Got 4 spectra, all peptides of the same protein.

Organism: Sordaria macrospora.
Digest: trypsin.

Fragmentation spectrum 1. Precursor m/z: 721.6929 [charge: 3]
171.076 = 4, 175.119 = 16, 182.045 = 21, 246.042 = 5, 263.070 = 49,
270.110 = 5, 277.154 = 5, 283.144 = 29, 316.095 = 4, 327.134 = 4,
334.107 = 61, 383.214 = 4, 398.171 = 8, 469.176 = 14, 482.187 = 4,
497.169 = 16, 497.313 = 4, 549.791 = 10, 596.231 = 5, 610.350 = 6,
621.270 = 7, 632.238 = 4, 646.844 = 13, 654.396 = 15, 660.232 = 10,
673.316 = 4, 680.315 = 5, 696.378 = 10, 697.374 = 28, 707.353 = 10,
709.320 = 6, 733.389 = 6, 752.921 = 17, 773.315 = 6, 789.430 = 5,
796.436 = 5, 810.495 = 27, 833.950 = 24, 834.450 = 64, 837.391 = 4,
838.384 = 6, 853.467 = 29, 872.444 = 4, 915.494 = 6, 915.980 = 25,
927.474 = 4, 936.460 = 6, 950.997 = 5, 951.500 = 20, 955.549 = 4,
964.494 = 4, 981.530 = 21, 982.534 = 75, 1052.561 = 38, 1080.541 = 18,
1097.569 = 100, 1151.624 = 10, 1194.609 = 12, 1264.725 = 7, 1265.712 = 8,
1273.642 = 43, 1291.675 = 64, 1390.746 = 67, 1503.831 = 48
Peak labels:
- y1 +R, 175.12
- y6, 654.40
- y7 +R, 810.50
- y9 +GD, 982.53
- y10 +N(+0.98), 1097.57
- y12 +PP, 1291.68
- y13 +V, 1390.75
- y14 +I, 1503.83
- y15(2+) +Y, 833.95
- y17(2+) +AY, 951.00
- b2 +DM(+15.99), 263.07
- b3 +A, 334.11
- b4 +Y, 497.17
- b5 +Y, 660.23
- b6 +I, 773.32
- y10-NH3, 1080.54
- b3-CH4SO, 270.11
- b3-H2O, 316.10
- b5-CH4SO, 596.23
- b6-CH4SO, 709.32
- a4, 469.18
- a5, 632.24
- int YI, 277.15
- int YY, 327.13
- int AYY, 398.17
- int PPN(+0.98)GD, 482.19
Putative peptide: DM(+15.99)AYYIVPPN(+0.98)GDRPLTPAR - 95%

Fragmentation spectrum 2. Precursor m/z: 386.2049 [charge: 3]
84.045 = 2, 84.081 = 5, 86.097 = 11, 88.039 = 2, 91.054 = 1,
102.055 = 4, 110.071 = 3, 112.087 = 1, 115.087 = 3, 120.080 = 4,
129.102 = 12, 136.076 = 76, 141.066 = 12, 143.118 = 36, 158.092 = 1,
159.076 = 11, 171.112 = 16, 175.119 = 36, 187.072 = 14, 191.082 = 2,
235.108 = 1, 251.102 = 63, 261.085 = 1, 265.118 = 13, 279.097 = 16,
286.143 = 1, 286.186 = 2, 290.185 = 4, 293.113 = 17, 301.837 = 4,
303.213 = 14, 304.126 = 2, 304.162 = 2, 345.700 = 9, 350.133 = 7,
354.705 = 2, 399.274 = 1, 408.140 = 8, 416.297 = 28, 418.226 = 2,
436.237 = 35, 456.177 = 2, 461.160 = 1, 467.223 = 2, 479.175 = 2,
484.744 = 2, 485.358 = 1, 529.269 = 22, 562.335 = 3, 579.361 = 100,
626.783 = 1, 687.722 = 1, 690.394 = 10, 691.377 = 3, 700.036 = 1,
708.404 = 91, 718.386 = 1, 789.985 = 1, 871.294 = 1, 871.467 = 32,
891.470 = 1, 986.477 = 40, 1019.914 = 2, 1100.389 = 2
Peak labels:
- y1 +R, 175.12
- y2 +K, 303.21
- y3 +L, 416.30
- y4 +Y, 579.36
- y4(2+), 290.19
- y5 +E, 708.40
- y5(2+), 354.71
- y6 +Y, 871.47
- y6(2+), 436.24
- y8(2+) +AD, 529.27
- b2 +VA, 171.11
- b3 +D, 286.14
- y1-NH3, 158.09
- y2-NH3, 286.19
- y3-NH3, 399.27
- y4-NH3, 562.34
- y5-H2O, 690.39
- y5-NH3, 691.38
- y5-H2O(2+), 345.70
- y7-H2O(2+), 484.74
- a2, 143.12
- int AD-CO, 159.08
- int AD, 187.07
- int DY-CO, 251.10
- int YE-CO, 265.12
- int DY, 279.10
- int YE, 293.11
- int ADY, 350.13
- int DYE, 408.14
- int YEY, 456.18
- int ADYE, 479.18
- imm. E-H2O, 84.05
- imm. K-NH3, 84.08
- imm. L/I, 86.10
- imm. D, 88.04
- imm. E, 102.06
- imm. R-NH3, 112.09
- imm. Y, 136.08
Putative peptide: VADYEYLKR - 99%

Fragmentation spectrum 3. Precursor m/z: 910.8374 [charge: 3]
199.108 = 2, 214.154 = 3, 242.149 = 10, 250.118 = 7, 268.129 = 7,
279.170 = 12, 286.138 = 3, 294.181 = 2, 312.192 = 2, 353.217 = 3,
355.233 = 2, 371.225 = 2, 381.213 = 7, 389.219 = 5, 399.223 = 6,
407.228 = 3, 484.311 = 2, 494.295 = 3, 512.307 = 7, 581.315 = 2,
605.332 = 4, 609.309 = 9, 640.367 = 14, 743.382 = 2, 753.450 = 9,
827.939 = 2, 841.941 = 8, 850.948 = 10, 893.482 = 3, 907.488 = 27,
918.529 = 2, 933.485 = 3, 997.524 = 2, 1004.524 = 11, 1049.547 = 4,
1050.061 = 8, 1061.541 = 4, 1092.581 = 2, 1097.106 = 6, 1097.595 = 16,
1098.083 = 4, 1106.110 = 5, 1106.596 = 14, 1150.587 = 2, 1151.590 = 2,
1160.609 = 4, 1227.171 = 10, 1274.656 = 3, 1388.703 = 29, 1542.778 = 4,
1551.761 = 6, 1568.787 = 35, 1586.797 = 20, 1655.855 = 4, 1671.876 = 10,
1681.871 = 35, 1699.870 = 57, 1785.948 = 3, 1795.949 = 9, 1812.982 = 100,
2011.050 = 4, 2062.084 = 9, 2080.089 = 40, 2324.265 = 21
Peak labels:
- y2 +LF, 279.17
- y3 +Q, 407.23
- y8, 918.53
- b5, 609.31
- b8 +PNL, 933.49
- b9 +A, 1004.52
- b10 +G, 1061.54
- b11 +V, 1160.61
- b12 +N, 1274.66
- b13 +N, 1388.70
- b14(2+) +P, 743.38
- b15 +T, 1586.80
- b16 +I, 1699.87
- b17 +I, 1812.98
- b19 +PT, 2011.05
- b20(2+) +S, 1049.55
- b21(2+) +L, 1106.11
- b22 +L, 2324.27
- y3-H2O, 389.22
- b15-H2O, 1568.79
- b16-H2O, 1681.87
- b16-NH3(2+), 841.94
- b17-NH3, 1795.95
- b19-NH3(2+), 997.52
- b20-H2O, 2080.09
- b21-H2O(2+), 1097.11
- b21-NH3(2+), 1097.60
- a5, 581.32
- int PT, 199.11
- int LQ-CO, 214.15
- int LQ, 242.15
- int PTS-H2O, 268.13
- int PTS, 286.14
- int PTI-H2O, 294.18
- int PTI, 312.19
- int LLQ, 355.23
- int IPTS, 399.22
- int PTSLL, 512.31
- int PTSLLQ, 640.37
Putative peptide: SLDRHPNLAGVNNPTIIPTSLLQLF - 99%

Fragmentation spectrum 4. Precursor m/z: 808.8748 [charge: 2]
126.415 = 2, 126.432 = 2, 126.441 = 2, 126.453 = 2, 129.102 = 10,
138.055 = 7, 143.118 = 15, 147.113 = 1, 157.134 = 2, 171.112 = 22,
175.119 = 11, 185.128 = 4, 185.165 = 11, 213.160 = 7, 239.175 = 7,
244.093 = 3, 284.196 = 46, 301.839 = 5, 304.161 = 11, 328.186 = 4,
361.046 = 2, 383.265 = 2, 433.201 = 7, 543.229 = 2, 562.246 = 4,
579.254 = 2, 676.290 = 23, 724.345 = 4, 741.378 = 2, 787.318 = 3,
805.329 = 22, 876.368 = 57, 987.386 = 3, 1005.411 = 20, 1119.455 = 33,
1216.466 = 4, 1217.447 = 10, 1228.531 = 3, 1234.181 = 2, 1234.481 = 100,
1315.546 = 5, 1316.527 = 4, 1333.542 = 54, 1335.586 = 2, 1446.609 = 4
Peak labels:
- y1 +R, 175.12
- y2 +E, 304.16
- y3 +E, 433.20
- y4 +E, 562.25
- y5 +N, 676.29
- y6 +E, 805.33
- y7 +A, 876.37
- y8 +E, 1005.41
- y9 +N, 1119.46
- y10 +D, 1234.48
- y11 +V, 1333.54
- b2 +GI, 171.11
- b3 +I, 284.20
- b4 +V, 383.27
- b7 +DNE, 741.38
- y6-H2O, 787.32
- y10-H2O, 1216.47
- y10-NH3, 1217.45
- y11-H2O, 1315.55
- y11-NH3, 1316.53
- b7-NH3, 724.35
- a2, 143.12
- int IV-CO, 185.17
- int IV, 213.16
- int NE, 244.09
- int IVD, 328.19
Putative peptide: GIIVDNEAENEEER - 99%

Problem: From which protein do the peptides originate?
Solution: P-loop containing nucleoside triphosphate hydrolase protein (SMACR_08099, A0A8S8ZKT5).

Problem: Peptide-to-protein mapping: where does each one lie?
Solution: DMAYYIVPPNGDRPLTPAR (97-115), SLDRHPNLAGVNNPTIIPTSLLQLF (116-140), GIIVDNEAENEEER (194-207), VADYEYLKR (348-356).

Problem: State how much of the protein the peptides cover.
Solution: Coverage 18% (67/364 residues).